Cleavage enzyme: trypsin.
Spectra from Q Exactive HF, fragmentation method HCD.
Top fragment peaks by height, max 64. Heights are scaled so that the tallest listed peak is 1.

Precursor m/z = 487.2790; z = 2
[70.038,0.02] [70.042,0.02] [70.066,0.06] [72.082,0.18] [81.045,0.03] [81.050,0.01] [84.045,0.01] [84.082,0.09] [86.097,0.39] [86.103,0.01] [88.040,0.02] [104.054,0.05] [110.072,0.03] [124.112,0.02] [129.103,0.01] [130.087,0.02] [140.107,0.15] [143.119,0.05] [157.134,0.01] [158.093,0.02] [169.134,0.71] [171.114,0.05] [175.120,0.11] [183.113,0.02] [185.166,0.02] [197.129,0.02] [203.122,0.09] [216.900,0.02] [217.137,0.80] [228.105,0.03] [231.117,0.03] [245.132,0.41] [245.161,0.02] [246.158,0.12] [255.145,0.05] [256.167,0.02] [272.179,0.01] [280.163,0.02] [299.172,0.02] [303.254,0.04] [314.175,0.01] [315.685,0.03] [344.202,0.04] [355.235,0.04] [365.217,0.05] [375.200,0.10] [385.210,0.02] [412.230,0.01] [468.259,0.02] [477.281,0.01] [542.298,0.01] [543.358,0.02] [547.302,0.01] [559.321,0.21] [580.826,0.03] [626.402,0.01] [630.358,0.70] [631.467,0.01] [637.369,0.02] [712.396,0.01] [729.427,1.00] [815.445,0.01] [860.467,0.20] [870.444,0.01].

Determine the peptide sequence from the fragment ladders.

Converting the precursor at m/z 487.2790 (2+) to neutral mass gives 972.543 Da.

y ladder as read from the C-terminus, with water plus a proton (19.018) as the base:
y1 175.120: +156.102 = R
y2 246.158: +71.038 = A
y3 375.200: +129.042 = E
y(n) 559.321: +184.121 = a gap (could be A + L/I, in either order)
y(n) 630.358: +71.037 = A
y(n) 729.427: +99.069 = V
y(n) 860.467: +131.040 = M
The whole peptide (MH+) lies 113.08 above the last y ion, matching L/I

From a start of one proton (1.007), the b ions read from the N-terminal end:
b2 245.132: +244.125 = a gap (could be F + P, or L/I + M, in either order)
b3 344.202: +99.070 = V

Combined: LMVA(184.121 Da)EAR. These steps give only the mass of each gap. L stands for leucine or isoleucine, which have the same mass.

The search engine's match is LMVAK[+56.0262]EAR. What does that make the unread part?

184.121 Da is K[+56.0262], whose residues add up to 184.121.
Calculated mass 972.543 Da; observed 972.543 Da.

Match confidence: 90%
What each peak is: 72.082 imm(V), 84.045 imm(E-18), 86.097 imm(L/I), 104.054 imm(M), 143.119 internal-VA-28, 158.093 y1-17, 171.114 internal-VA, 175.120 y1, 203.122 internal-MV-28, 217.137 a2, 231.117 internal-MV, 245.132 b2, 246.158 y2, 256.167 internal-AK[+56.0262], 280.163 y4^2, 315.685 y5^2, 344.202 b3, 355.235 internal-VAK[+56.0262], 365.217 y6^2, 375.200 y3, 385.210 internal-AK[+56.0262]E, 542.298 y4-17, 559.321 y4, 630.358 y5, 712.396 y6-17, 729.427 y6, 860.467 y7